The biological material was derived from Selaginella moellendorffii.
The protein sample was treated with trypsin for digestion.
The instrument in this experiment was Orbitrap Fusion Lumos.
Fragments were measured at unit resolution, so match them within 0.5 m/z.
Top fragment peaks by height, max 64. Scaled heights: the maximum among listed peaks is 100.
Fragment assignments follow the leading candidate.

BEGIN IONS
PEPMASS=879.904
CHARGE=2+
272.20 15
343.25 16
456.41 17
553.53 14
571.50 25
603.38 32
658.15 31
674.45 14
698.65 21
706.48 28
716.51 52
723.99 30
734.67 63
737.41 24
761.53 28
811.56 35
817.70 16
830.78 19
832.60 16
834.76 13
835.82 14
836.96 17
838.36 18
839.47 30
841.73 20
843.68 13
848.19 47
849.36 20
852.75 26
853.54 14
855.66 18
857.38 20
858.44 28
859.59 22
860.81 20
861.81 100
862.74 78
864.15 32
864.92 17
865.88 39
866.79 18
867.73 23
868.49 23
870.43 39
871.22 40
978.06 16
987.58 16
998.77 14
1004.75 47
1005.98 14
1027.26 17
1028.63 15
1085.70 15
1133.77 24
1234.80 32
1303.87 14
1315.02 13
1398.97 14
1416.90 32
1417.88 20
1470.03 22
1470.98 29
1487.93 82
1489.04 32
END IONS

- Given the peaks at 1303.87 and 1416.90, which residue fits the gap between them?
  A gap of 113.03 fits leucine or isoleucine (L/I), residue mass 113.08.

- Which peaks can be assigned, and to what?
  y2 272.20, y3 343.25, y4 456.41, y5 603.38, y6 674.45, y7 761.53, y9 1004.75, y10 1133.77, y11 1234.80, b8 998.77, b9 1085.70, b11 1303.87, b12 1416.90, b13 1487.93, y9-NH3 987.58, b6-H2O 737.41, p-H2O++ 871.22, b12 M+1 1417.88, b13 M+1 1489.04

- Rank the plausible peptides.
  #1 FFTETEENSAM[Oxidation]LAPR | confident